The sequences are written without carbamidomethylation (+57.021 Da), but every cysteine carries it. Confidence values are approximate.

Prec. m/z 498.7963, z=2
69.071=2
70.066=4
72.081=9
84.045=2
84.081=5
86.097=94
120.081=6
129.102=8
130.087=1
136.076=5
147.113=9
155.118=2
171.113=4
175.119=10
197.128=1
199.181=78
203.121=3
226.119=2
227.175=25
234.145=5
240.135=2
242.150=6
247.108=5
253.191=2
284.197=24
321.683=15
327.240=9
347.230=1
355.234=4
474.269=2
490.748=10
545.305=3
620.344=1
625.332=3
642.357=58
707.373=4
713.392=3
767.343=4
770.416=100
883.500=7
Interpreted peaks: {"175.119": "y1 +R", "474.269": "y4 +AVE", "545.305": "y5 +A", "642.357": "y6 +P", "321.683": "y6²⁺", "713.392": "y7 +A", "770.416": "y8 +G", "883.500": "y9 +I", "227.175": "b2 +II", "284.197": "b3 +G", "355.234": "b4 +A", "625.332": "y6-NH3", "199.181": "a2", "327.240": "a4", "171.113": "internal IG", "226.119": "internal GAP", "240.135": "internal APA", "242.150": "internal IGA", "70.066": "P immonium", "72.081": "V immonium", "84.045": "E-H2O immonium", "86.097": "L/I immonium"}
Ranked matches: {"IIGAPAAVER": "high"}
Modified residues: none
Monoisotopic mass: 995.5764 Da
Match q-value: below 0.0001
Protein: K Homology domain-containing protein (NEZAVI_LOCUS5212, A0A9P0H3T1)
Residues: 989-998
Precursor neutral mass: 995.578 Da
Residues the ladder does not order: A7-E9

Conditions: Origin (species): Nezara viridula. Conditions of this sample: material: salivary glands; sex and stage: mature female; extract: soluble protein extract, trypsin digest. enzyme=trypsin. What were the spectra measured on? Q Exactive Plus.